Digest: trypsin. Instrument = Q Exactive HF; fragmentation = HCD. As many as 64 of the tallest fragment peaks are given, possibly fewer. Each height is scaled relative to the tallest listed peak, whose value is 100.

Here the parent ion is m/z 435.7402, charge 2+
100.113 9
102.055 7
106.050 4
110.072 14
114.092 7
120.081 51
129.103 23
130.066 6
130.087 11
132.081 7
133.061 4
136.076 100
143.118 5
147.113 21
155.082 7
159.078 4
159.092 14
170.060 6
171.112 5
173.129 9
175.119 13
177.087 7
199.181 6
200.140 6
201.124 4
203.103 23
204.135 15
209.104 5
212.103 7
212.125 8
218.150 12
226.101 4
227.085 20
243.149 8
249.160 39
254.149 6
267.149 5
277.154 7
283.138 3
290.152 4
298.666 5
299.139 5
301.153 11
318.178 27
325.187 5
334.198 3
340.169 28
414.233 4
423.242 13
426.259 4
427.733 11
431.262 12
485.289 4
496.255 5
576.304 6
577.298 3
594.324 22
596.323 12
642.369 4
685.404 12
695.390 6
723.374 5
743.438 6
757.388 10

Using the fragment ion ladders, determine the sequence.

The precursor, m/z 435.7402 with charge state 2+, has neutral mass 869.466 Da.

From the C-terminus, the y series, with water plus one proton (19.018) as its origin:
y1 147.113: +128.095 = K
y2 204.135: +57.022 = G
y3 318.178: +114.043 = N
y4 431.262: +113.084 = L/I
y5 594.324: +163.062 = Y
y6 757.388: +163.064 = Y
MH+ - last y ion: 113.09 = L/I

LYYLNGK is the matched peptide, and its calculated mass is 869.465 Da. The ladders do not distinguish L from I.

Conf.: 99%
Identified fragments: 129.103 = y(1)-H2O; 130.087 = y(1)-NH3; 136.076 = imm(Y); 147.113 = y(1); 204.135 = y(2); 249.160 = a(2); 277.154 = b(2); 301.153 = y(3)-NH3; 318.178 = y(3); 414.233 = y(4)-NH3; 431.262 = y(4); 577.298 = y(5)-NH3; 594.324 = y(5); 757.388 = y(6)